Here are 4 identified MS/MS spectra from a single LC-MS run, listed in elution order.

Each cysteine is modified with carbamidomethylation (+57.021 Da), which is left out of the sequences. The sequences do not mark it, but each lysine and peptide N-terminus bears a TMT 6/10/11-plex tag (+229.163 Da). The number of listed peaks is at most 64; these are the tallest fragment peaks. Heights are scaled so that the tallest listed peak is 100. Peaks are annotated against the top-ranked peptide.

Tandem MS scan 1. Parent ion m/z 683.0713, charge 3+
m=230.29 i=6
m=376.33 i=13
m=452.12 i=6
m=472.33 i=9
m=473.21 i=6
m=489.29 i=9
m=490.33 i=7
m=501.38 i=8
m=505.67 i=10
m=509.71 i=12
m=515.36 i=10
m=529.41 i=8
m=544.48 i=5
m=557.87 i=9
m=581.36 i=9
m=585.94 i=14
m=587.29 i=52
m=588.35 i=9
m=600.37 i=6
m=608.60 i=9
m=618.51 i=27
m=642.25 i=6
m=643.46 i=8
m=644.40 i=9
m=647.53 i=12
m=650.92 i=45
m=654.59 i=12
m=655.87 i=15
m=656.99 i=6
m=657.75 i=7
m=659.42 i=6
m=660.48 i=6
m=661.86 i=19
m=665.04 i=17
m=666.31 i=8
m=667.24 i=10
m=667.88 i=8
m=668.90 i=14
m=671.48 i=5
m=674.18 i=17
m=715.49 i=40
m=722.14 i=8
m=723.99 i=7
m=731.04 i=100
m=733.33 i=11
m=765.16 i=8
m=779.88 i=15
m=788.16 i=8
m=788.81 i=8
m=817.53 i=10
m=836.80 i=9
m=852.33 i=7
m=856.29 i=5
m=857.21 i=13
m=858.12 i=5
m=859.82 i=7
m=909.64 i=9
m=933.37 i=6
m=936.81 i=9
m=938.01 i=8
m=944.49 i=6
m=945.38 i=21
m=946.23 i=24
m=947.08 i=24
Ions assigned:
| m/z | ion |
|---|---|
| 376.33 | y1 |
| 472.33 | b2 |
| 489.29 | y2 |
| 501.38 | b5(2+) |
| 557.87 | b6(2+) |
| 587.29 | b3 |
| 588.35 | b3 M+1 |
| 600.37 | y3-H2O |
| 608.60 | b7(2+) |
| 618.51 | y3 |
| 644.40 | b4 |
| 715.49 | b9(2+) |
| 731.04 | y9(2+) |
| 733.33 | y4 |
| 788.81 | y10(2+) |
| 836.80 | b11(2+) |
Top hit: NQDGKITVDELK
Certainty: 0.99
Other contenders: none close
Modifications: only the fixed ones
Calculated mass: 2046.1930 Da
Bonds covered: 10 of 11
Residues whose order the peaks leave open: N1-Q2

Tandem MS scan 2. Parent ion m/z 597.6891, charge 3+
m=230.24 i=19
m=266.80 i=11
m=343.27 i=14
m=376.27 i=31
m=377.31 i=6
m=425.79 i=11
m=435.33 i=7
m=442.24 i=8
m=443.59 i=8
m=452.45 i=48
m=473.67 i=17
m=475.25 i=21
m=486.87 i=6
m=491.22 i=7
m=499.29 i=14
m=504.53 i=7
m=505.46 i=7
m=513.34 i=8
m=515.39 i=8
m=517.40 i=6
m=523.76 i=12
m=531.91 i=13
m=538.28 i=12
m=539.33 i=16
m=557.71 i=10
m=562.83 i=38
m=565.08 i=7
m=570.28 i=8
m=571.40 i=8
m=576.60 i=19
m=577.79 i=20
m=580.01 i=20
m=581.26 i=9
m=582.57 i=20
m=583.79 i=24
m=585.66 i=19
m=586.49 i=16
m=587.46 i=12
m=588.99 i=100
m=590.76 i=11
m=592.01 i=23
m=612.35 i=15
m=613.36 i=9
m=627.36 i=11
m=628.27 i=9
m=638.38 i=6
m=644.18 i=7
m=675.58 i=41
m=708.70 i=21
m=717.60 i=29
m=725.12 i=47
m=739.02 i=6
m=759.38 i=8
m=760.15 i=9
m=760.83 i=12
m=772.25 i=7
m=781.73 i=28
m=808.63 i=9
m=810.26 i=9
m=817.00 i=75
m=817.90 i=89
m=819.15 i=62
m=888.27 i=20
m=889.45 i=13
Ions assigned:
| m/z | ion |
|---|---|
| 266.80 | y2(2+) |
| 343.27 | b1 |
| 376.27 | y1 |
| 377.31 | y1 M+1 |
| 442.24 | b2 |
| 452.45 | y5(2+) |
| 499.29 | b3 |
| 515.39 | y2-NH3 |
| 592.01 | prec-H2O(3+) |
| 612.35 | b4 |
| 675.58 | y9(2+) |
| 708.70 | b10(2+) |
| 725.12 | y10(2+) |
| 759.38 | b5 |
Top hit: LVGIFENQERK
Certainty: 0.99
Other contenders: none close
Modifications: only the fixed ones
Calculated mass: 1790.0456 Da
Bonds covered: 8 of 10
Residues whose order the peaks leave open: N7-E9

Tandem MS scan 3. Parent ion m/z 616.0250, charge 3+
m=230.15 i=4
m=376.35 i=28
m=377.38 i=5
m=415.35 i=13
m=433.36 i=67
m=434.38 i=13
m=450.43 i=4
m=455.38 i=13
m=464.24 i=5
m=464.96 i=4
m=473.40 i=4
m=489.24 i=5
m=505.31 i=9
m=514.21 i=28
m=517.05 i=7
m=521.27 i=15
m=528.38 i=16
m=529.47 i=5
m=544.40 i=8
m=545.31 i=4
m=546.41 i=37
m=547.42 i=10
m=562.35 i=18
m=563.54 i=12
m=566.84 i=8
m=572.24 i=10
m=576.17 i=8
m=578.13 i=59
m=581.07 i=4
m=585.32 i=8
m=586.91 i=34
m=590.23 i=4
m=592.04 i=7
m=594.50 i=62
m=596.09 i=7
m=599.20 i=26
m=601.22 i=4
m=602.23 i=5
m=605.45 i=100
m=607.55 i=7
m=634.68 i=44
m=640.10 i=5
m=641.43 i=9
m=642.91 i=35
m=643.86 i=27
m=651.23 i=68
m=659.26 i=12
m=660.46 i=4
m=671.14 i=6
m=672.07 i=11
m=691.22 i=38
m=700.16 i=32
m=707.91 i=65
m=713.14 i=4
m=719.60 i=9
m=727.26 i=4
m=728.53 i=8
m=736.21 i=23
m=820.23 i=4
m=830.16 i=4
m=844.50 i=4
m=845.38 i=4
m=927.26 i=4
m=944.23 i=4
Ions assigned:
| m/z | ion |
|---|---|
| 376.35 | y1 |
| 377.38 | y1 M+1 |
| 455.38 | b7-H2O(2+) |
| 505.31 | y2 |
| 514.21 | b8(2+) |
| 517.05 | y7(2+) |
| 544.40 | y3-H2O |
| 562.35 | y3 |
| 578.13 | b9(2+) |
| 642.91 | b10(2+) |
| 691.22 | y4 |
| 736.21 | b12(2+) |
Top hit: TLPVSSLVEEGEK
Certainty: 0.90
Other contenders: none close
Modifications: only the fixed ones
Calculated mass: 1845.0501 Da
Bonds covered: 6 of 12
Residues whose order the peaks leave open: T1-S6, L7-V8

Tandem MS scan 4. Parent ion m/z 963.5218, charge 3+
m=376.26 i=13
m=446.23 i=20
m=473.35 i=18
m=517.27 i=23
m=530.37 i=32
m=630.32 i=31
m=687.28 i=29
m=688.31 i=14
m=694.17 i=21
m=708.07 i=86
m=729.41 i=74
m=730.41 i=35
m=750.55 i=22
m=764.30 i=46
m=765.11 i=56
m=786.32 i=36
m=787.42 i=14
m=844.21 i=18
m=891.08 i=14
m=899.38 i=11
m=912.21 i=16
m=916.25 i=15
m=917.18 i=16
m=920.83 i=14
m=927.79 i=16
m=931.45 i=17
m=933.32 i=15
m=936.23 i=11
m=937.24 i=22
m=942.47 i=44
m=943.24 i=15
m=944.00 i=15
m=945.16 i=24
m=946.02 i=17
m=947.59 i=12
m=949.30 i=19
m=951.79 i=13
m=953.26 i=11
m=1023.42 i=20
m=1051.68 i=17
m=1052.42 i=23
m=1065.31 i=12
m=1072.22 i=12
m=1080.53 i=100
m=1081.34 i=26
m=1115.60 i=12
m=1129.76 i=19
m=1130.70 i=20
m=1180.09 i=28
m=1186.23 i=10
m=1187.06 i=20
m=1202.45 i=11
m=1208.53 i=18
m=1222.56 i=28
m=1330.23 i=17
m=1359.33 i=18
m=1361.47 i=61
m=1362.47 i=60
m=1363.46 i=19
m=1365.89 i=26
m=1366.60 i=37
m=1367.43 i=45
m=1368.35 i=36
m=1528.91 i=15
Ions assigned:
| m/z | ion |
|---|---|
| 376.26 | y1 |
| 446.23 | b2 |
| 473.35 | y2 |
| 517.27 | b3 |
| 530.37 | y3 |
| 630.32 | b4 |
| 687.28 | b5 |
| 688.31 | b5 M+1 |
| 708.07 | b10(2+) |
| 729.41 | y5 |
| 730.41 | y5 M+1 |
| 764.30 | b11(2+) |
| 786.32 | b6 |
| 787.42 | b6 M+1 |
| 844.21 | y6 |
| 1023.42 | y14(2+) or b15(2+) |
| 1052.42 | y15(2+) |
| 1080.53 | b16(2+) |
| 1180.09 | b18(2+) |
| 1187.06 | y18(2+) |
| 1208.53 | b19(2+) |
| 1222.56 | y19(2+) |
| 1361.47 | y10 |
| 1362.47 | y10 M+1 |
Top hit: SEALGVGDVKLPCEMDAQGPK
Certainty: 0.99
Other contenders: none close
Modifications: only the fixed ones
Calculated mass: 2887.5392 Da
Bonds covered: 12 of 20
Residues whose order the peaks leave open: S1-E2, G7-K10, P12-M15, A17-Q18

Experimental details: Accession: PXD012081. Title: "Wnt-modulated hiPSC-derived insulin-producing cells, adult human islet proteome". In terms of species, the sample is from Homo sapiens. Conditions of this sample: run type: fraction series; material: hiPSC-derived pancreatic endocrine cells and adult pancreatic islets (mixed in TMT pool); extract: basic pH reversed-phase peptide fraction. Protease: trypsin. The measurements used Orbitrap Fusion as the mass spectrometer and CID for fragmentation. Fragments were measured at unit resolution, so match them within 0.5 m/z.